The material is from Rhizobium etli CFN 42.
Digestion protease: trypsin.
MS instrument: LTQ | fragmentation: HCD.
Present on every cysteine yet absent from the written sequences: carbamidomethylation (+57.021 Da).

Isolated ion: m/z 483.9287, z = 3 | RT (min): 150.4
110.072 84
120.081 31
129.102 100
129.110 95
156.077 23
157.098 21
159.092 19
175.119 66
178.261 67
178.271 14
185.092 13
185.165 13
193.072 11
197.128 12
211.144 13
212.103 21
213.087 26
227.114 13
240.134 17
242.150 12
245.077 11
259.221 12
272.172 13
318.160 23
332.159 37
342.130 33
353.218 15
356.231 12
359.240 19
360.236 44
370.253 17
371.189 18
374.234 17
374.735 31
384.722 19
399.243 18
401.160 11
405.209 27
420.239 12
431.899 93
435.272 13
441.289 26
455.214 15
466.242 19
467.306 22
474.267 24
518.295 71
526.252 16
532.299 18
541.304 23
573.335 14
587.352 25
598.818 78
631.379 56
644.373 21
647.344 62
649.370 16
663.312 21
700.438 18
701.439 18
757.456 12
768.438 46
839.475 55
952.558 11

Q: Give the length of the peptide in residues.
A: It contains 13 residues.

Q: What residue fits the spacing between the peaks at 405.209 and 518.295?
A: A residue mass of 113.084, that of leucine or isoleucine (L/I), matches the observed gap of 113.086.

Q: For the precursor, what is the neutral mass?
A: It comes to 1448.764 Da, via (m/z − 1.00728) × 3.

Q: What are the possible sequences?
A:
1) GVPDEIAHLLTER - very high

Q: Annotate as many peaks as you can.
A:
* 110.072 = imm H
* 129.102 = a2
* 157.098 = b2
* 175.119 = y1
* 185.092 = PD-CO internal
* 197.128 = VP internal
* 213.087 = PD internal
* 245.077 = DE internal
* 342.130 = PDE internal
* 384.722 = y6++
* 405.209 = y3
* 420.239 = y7++
* 431.899 = y11+++
* 435.272 = IAHL internal
* 455.214 = PDEI internal
* 518.295 = y4
* 526.252 = PDEIA internal
* 532.299 = y9-H2O++
* 541.304 = y9++
* 598.818 = y10++
* 631.379 = y5
* 647.344 = y11++
* 663.312 = PDEIAH internal
* 768.438 = y6
* 839.475 = y7
* 952.558 = y8